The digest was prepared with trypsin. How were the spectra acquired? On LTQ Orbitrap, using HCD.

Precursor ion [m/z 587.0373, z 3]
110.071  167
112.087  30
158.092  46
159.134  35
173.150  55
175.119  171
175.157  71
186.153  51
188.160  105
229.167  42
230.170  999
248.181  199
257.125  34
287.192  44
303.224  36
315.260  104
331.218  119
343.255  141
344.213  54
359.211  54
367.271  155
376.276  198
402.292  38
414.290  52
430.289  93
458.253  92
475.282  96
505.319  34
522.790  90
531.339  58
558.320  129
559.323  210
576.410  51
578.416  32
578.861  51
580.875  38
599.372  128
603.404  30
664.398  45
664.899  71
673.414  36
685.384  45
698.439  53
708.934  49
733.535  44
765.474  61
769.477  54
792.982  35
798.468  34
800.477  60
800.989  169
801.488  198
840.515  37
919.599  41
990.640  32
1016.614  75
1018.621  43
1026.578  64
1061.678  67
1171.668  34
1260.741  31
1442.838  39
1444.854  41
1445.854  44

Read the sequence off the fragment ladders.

Precursor (3+) at m/z 587.0373: neutral mass 1758.090 Da.

Start at 19.018 (water plus a proton) and follow the y series from the C-terminus:
y1 376.276: +357.258 = K(+229.16)
y2 733.535: +357.259 = K(+229.16)
y ion 919.599: +186.064 = a gap, perhaps W, or A + D, or E + G
y ion 990.640: +71.041 = A
y ion 1061.678: +71.038 = A
What is left from the last y ion to MH+: 697.42 = a gap, left open

Beginning at a proton (1.007), read the b ions from the N-terminus:
b1 343.255: +342.248 = L/I with the terminal +229.16
b2 414.290: +71.035 = A
b4 599.372: +185.082 = a gap, perhaps A + N, or G + Q
b5 698.439: +99.067 = V
b6 769.477: +71.038 = A
b7 840.515: +71.038 = A
b ion 1026.578: +186.063 = a gap, perhaps W, or A + D, or E + G
Mass difference, last b ion to MH+ minus H2O: 714.51 = tentatively K(+229.16) + K(+229.16)

That gives (+229.16)-LA[gap 185.082]VAA[gap 186.063]K(+229.16)K(+229.16); these steps do not settle the rest. Read L as L or I.

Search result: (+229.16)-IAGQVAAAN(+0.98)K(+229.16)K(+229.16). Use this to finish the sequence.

Gap 185.082 -> GQ (185.080)
Gap 186.063 -> AN(+0.98) (186.064)
Its calculated mass is 1758.097 Da, and the precursor gives 1758.090.

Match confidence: strong, 90%
Marked peaks: tag ion 230.170 | y1+ 376.276 | y2++ 367.271 | b1+ 343.255 | b4+ 599.372 | a1+ 315.260 | y9-NH3++ 664.899 | y6+ 1061.678 | b9+ 1026.578 | y6++ 531.339 | b6+ 769.477 | b5+ 698.439 | b2+ 414.290 | y10++ 708.934 | y2+ 733.535 | y4+ 919.599 | y7++ 580.875 | b7+ 840.515 | y9++ 673.414 | int AGQ 257.125 | y5+ 990.640